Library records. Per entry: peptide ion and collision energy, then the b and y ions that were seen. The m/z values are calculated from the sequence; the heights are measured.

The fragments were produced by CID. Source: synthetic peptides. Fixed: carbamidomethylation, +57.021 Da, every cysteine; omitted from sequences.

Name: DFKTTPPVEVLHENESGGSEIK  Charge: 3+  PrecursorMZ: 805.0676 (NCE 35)
260.197 <2> = y2;
263.103 <1> = b2;
267.150 <1> = y5^2;
297.150 <1> = b5^2;
339.177 <1> = y7^2;
389.239 <1> = y3;
391.198 <2> = b3;
394.203 <1> = b7^2;
476.271 <1> = y4;
492.245 <5> = b4;
508.258 <1> = b9^2;
525.241 <1> = y10^2;
533.293 <1> = y5;
557.793 <4> = b10^2;
590.314 <2> = y6;
593.293 <16> = b5;
593.770 <16> = y11^2;
614.335 <2> = b11^2;
650.312 <3> = y12^2;
677.346 <6> = y7;
682.864 <3> = b12^2;
690.346 <6> = b6;
764.368 <7> = y14^2;
787.398 <16> = b7;
862.429 <10> = y16^2;
868.928 <3> = b15^2;
886.467 <3> = b8;
910.955 <100> = y17^2;
912.444 <12> = b16^2;
920.432 <8> = y9;
961.479 <40> = y18^2;
969.466 <3> = b18^2;
1012.003 <70> = y19^2;
1012.982 <8> = b19^2;
1015.509 <4> = b9;
1049.475 <9> = y10;
1076.050 <4> = y20^2;
1134.045 <8> = b21^2;
1149.584 <1> = y21^2;
1186.533 <8> = y11;
1227.662 <2> = b11;
1299.618 <1> = y12;
1364.721 <1> = b12;
1398.686 <1> = y13;
1493.763 <1> = b13;
1527.729 <1> = y14;
1607.806 <1> = b14;
1723.850 <1> = y16

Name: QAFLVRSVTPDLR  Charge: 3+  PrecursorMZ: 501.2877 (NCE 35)
175.119 <2> = y1;
200.103 <2> = b2;
202.119 <1> = y3^2;
250.645 <6> = y4^2;
288.203 <100> = y2;
301.169 <8> = y5^2;
347.171 <2> = b3;
350.703 <1> = y6^2;
358.216 <1> = b6^2;
394.219 <1> = y7^2;
401.732 <2> = b7^2;
403.230 <1> = y3;
451.266 <5> = b8^2;
460.255 <1> = b4;
472.270 <23> = y8^2;
500.283 <1> = y4;
501.790 <1> = b9^2;
521.804 <23> = y9^2;
550.317 <1> = b10^2;
559.324 <1> = b5;
578.346 <8> = y10^2;
601.330 <31> = y5;
607.830 <10> = b11^2;
651.880 <34> = y11^2;
664.372 <1> = b12^2;
687.399 <3> = y12^2;
700.399 <1> = y6;
715.425 <1> = b6;
787.431 <1> = y7;
802.457 <1> = b7;
901.525 <1> = b8;
1002.573 <1> = b9;
1042.600 <1> = y9

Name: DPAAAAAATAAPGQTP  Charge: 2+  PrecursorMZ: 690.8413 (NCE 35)
213.087 <1> = b2;
217.118 <2> = y2;
284.124 <1> = b3;
345.177 <1> = y3;
355.161 <1> = b4;
402.198 <1> = y4;
426.198 <2> = b5;
497.235 <3> = b6;
499.251 <75> = y5;
568.273 <7> = b7;
570.288 <30> = y6;
639.310 <15> = b8;
641.325 <5> = y7;
740.357 <9> = b9;
742.373 <12> = y8;
811.394 <23> = b10;
813.410 <8> = y9;
882.432 <100> = b11;
884.447 <15> = y10;
955.484 <1> = y11;
979.484 <1> = b12;
1026.521 <2> = y12;
1036.506 <1> = b13;
1097.559 <1> = y13;
1164.564 <8> = b14;
1265.612 <12> = b15;
1265.648 <12> = y15

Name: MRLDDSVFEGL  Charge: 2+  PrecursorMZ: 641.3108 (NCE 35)
189.123 <7> = y2;
288.149 <4> = b2;
316.147 <1> = b5^2;
318.166 <13> = y3;
401.233 <2> = b3;
409.197 <1> = b7^2;
465.234 <51> = y4;
482.731 <15> = b8^2;
516.260 <7> = b4;
547.253 <48> = b9^2;
564.303 <6> = y5;
575.763 <81> = b10^2;
575.791 <81> = y10^2;
631.287 <8> = b5;
651.335 <2> = y6;
718.319 <7> = b6;
766.362 <2> = y7;
817.387 <100> = b7;
881.389 <1> = y8;
964.456 <62> = b8;
994.473 <7> = y9;
1093.498 <64> = b9;
1150.520 <10> = b10;
1150.574 <10> = y10

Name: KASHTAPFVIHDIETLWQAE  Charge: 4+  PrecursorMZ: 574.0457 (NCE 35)
199.443 <1> = b6^3;
200.139 <1> = b2;
212.619 <1> = b4^2;
219.098 <16> = y2;
231.794 <1> = b7^3;
263.143 <1> = b5^2;
287.171 <1> = b3;
347.156 <7> = y3;
347.188 <7> = b7^2;
397.221 <1> = b11^3;
420.722 <1> = b8^2;
435.563 <1> = b12^3;
470.256 <1> = b9^2;
473.258 <1> = b13^3;
516.272 <5> = b14^3;
525.278 <1> = b5;
533.235 <16> = y4;
549.954 <8> = b15^3;
587.649 <10> = b16^3;
595.327 <1> = b11^2;
596.315 <1> = b6;
621.293 <1> = y10^2;
646.320 <1> = y5;
652.841 <1> = b12^2;
669.671 <1> = y17^3;
677.836 <1> = y11^2;
692.362 <32> = b18^3;
698.681 <1> = y18^3;
709.383 <4> = b13^2;
722.360 <1> = y19^3;
727.370 <1> = y12^2;
747.367 <2> = y6;
773.904 <8> = b14^2;
824.428 <18> = b15^2;
840.436 <1> = b8;
849.430 <1> = y14^2;
876.410 <1> = y7;
880.970 <100> = b16^2;
884.949 <1> = y15^2;
939.505 <1> = b9;
974.010 <10> = b17^2;
989.494 <1> = y8;
1038.039 <1> = b18^2;
1047.518 <1> = y18^2;
1052.589 <1> = b10;
1104.521 <1> = y9;
1304.675 <1> = b12

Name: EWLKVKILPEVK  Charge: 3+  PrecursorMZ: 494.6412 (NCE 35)
147.113 <4> = y1;
188.116 <1> = y3^2;
236.642 <2> = y4^2;
246.181 <100> = y2;
279.158 <1> = b4^2;
293.184 <2> = y5^2;
316.129 <2> = b2;
349.726 <6> = y6^2;
375.224 <1> = y3;
392.739 <1> = b6^2;
413.773 <5> = y7^2;
429.213 <1> = b3;
449.281 <1> = b7^2;
463.308 <7> = y8^2;
472.277 <42> = y4;
505.823 <1> = b8^2;
527.355 <21> = y9^2;
554.350 <2> = b9^2;
557.308 <1> = b4;
583.897 <19> = y10^2;
585.361 <13> = y5;
618.871 <25> = b10^2;
656.377 <1> = b5;
668.405 <7> = b11^2;
676.937 <3> = y11^2;
698.445 <14> = y6;
784.472 <1> = b6;
826.540 <1> = y7;
897.556 <1> = b7;
925.608 <1> = y8;
1010.640 <1> = b8;
1107.693 <1> = b9

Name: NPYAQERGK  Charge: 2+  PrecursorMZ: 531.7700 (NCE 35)
204.134 <2> = y2;
212.103 <5> = b2;
245.143 <1> = y4^2;
309.172 <1> = y5^2;
344.690 <1> = y6^2;
360.235 <15> = y3;
375.166 <15> = b3;
426.222 <57> = y7^2;
430.206 <2> = b7^2;
446.203 <8> = b4;
458.717 <7> = b8^2;
474.749 <100> = y8^2;
489.278 <11> = y4;
574.262 <2> = b5;
617.337 <27> = y5;
688.374 <47> = y6;
703.305 <8> = b6;
851.437 <18> = y7;
859.406 <4> = b7;
916.427 <3> = b8;
948.490 <2> = y8

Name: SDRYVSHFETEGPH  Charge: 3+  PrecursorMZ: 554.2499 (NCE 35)
156.077 <1> = y1;
180.087 <1> = b3^2;
203.066 <1> = b2;
220.100 <1> = y4^2;
253.130 <8> = y2;
261.619 <1> = b4^2;
310.151 <25> = y3;
311.153 <5> = b5^2;
354.669 <1> = b6^2;
359.167 <4> = b3;
408.680 <10> = y7^2;
423.199 <85> = b7^2;
439.194 <6> = y4;
477.209 <27> = y8^2;
496.733 <87> = b8^2;
520.725 <10> = y9^2;
522.231 <11> = b4;
540.241 <55> = y5;
561.254 <26> = b9^2;
570.259 <5> = y10^2;
611.778 <20> = b10^2;
621.299 <28> = b5;
669.284 <80> = y6;
676.299 <44> = b11^2;
704.810 <86> = b12^2;
708.331 <43> = b6;
729.842 <1> = y12^2;
753.336 <53> = b13^2;
787.355 <1> = y13^2;
816.352 <100> = y7;
845.390 <48> = b7;
953.411 <2> = y8;
992.458 <6> = b8;
1040.443 <1> = y9;
1121.501 <3> = b9;
1139.512 <1> = y10;
1222.549 <1> = b10;
1351.591 <1> = b11;
1408.613 <1> = b12

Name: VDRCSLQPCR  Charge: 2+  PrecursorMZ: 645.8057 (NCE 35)
215.103 <1> = b2;
335.150 <1> = y2;
337.176 <1> = y5^2;
366.179 <1> = b6^2;
371.204 <3> = b3;
430.208 <1> = b7^2;
432.202 <16> = y3;
460.707 <1> = y7^2;
478.735 <1> = b8^2;
531.234 <4> = b4;
538.758 <100> = y8^2;
558.750 <1> = b9^2;
560.261 <4> = y4;
596.271 <2> = y9^2;
618.266 <3> = b5;
673.345 <4> = y5;
731.350 <4> = b6;
760.377 <6> = y6;
859.409 <25> = b7;
920.408 <11> = y7;
956.462 <1> = b8;
1076.509 <1> = y8;
1116.492 <4> = b9

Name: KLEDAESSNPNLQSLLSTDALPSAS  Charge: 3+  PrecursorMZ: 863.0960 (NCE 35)
242.186 <1> = b2;
264.119 <1> = y3;
279.150 <1> = b5^2;
361.172 <23> = y4;
371.229 <1> = b3;
387.187 <1> = b7^2;
474.256 <4> = y5;
486.256 <1> = b4;
487.725 <1> = b9^2;
536.251 <1> = b10^2;
545.293 <1> = y6;
557.293 <4> = b5;
593.273 <1> = b11^2;
649.815 <6> = b12^2;
660.320 <3> = y7;
686.336 <6> = b6;
713.844 <4> = b13^2;
757.360 <7> = b14^2;
761.368 <4> = y8;
773.368 <5> = b7;
813.902 <9> = b15^2;
848.400 <16> = y9;
870.444 <6> = b16^2;
913.960 <5> = b17^2;
961.484 <8> = y10;
964.484 <4> = b18^2;
974.443 <22> = b9;
1021.997 <2> = b19^2;
1057.516 <13> = b20^2;
1071.495 <3> = b10;
1074.568 <2> = y11;
1114.058 <100> = b21^2;
1161.600 <4> = y12;
1162.584 <4> = b22^2;
1185.538 <17> = b11;
1206.100 <7> = b23^2;
1241.619 <10> = b24^2;
1289.658 <2> = y13;
1298.622 <1> = b12;
1402.742 <1> = y14;
1426.681 <1> = b13;
1513.713 <1> = b14;
1516.785 <1> = y15;
1613.838 <1> = y16;
1626.797 <1> = b15;
1727.881 <1> = y17;
1739.881 <1> = b16;
1826.913 <1> = b17

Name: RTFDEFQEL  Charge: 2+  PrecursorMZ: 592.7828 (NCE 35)
258.156 <4> = b2;
261.145 <7> = y2;
325.151 <1> = b5^2;
389.203 <5> = y3;
398.685 <2> = b6^2;
405.224 <4> = b3;
462.714 <11> = b7^2;
520.251 <4> = b4;
527.235 <100> = b8^2;
536.271 <16> = y4;
649.294 <12> = b5;
665.314 <1> = y5;
780.341 <1> = y6;
796.362 <15> = b6;
924.421 <33> = b7;
927.409 <1> = y7;
1053.464 <13> = b8

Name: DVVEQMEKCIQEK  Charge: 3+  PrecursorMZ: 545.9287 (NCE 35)
147.113 <1> = y1;
202.611 <1> = y3^2;
215.103 <60> = b2;
259.153 <1> = y4^2;
276.155 <2> = y2;
314.171 <12> = b3;
339.168 <2> = y5^2;
403.215 <7> = y6^2;
404.214 <7> = y3;
443.214 <5> = b4;
467.737 <7> = y7^2;
480.229 <9> = b8^2;
517.298 <26> = y4;
533.257 <15> = y8^2;
560.244 <5> = b9^2;
571.272 <4> = b5;
597.286 <15> = y9^2;
616.786 <6> = b10^2;
661.808 <100> = y10^2;
677.329 <14> = y5;
680.815 <6> = b11^2;
745.337 <13> = b12^2;
805.424 <1> = y6;
831.355 <6> = b7;
934.466 <1> = y7;
959.450 <1> = b8;
1119.481 <1> = b9;
1193.565 <1> = y9;
1232.565 <1> = b10;
1360.624 <1> = b11